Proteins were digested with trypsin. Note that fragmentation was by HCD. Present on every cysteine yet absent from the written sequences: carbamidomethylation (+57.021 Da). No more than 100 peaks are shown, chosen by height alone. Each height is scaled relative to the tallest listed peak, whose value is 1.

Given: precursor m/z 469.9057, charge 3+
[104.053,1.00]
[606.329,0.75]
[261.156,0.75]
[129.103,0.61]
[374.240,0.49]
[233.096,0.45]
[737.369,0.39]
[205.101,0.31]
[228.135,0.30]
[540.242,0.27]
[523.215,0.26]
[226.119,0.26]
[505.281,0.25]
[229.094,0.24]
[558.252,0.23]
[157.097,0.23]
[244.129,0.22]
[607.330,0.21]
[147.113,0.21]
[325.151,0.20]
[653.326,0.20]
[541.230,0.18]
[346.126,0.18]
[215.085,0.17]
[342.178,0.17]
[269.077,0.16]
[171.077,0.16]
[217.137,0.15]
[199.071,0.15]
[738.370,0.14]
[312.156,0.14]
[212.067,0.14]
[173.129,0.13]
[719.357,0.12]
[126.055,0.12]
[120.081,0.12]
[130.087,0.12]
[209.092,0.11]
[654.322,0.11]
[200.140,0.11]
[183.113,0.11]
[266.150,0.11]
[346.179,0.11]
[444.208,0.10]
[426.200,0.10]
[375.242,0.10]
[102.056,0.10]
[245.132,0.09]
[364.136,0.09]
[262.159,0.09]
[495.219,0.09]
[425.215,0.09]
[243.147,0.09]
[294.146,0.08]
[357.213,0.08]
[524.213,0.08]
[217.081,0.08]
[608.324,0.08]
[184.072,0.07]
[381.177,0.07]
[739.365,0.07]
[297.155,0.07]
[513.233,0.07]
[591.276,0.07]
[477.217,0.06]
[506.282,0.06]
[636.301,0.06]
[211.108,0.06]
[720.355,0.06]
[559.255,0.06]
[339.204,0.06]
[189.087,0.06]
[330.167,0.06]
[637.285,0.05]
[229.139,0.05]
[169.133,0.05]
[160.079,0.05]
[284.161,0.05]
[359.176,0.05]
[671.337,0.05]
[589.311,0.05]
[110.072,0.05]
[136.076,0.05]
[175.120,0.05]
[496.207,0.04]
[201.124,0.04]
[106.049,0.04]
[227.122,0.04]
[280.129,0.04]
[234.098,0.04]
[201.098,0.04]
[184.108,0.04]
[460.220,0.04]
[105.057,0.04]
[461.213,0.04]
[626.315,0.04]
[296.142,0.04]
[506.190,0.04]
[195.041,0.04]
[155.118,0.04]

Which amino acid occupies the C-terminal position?
K (lysine).

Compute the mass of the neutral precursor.
The calculation (m/z − 1.00728) × 3 returns 1406.695 Da.

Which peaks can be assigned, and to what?
y1 +K	147.113
y2 +N	261.156
y3 +L	374.240
y4 +M	505.281
y5 +T	606.329
y6 +M	737.369
b2 +ES	217.081
b3 +L	330.167
b4 +N	444.208
b5 +N	558.252
b6 +L	671.337
y1-H2O	129.103
y1-NH3	130.087
y2-H2O	243.147
y2-NH3	244.129
y3-NH3	357.213
y6-H2O	719.357
b2-H2O	199.071
b3-H2O	312.156
b4-H2O	426.200
b5-H2O	540.242
b5-NH3	541.230
b6-H2O	653.326
a1	102.056
a2	189.087
internal SL-CO	173.129
internal SL-H2O	183.113
internal LN-CO	200.140
internal NN-CO	201.098
internal SL	201.124
internal MT-CO	205.101
internal MT-H2O	215.085
internal LM-CO	217.137
internal LN	228.135
internal NN	229.094
internal MT	233.096
internal LM	245.132
internal LNN	342.178
internal MTM-H2O	346.126
internal LMT	346.179
internal NLM	359.176
internal MTM	364.136
internal NLMT	460.220
internal LMTM	477.217
Imm-M	104.053
Imm-M iso1	105.057
internal LN iso1	229.139
internal MT iso1	234.098
y2 iso1	262.159
y3 iso1	375.242
y4 iso1	506.282
b5 iso1	559.255
y5 iso1	607.330
y6-H2O iso1	720.355
y6 iso1	738.370

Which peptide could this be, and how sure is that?
ESLNNLMTMLNK
Conf.: 0.99

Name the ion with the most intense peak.
The annotation at m/z 104.053 is Imm-M, which stands for the immonium ion of methionine.

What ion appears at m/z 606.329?
At m/z 606.329 the ion is y5, which denotes the last 5 residues (TMLNK), charge 1+.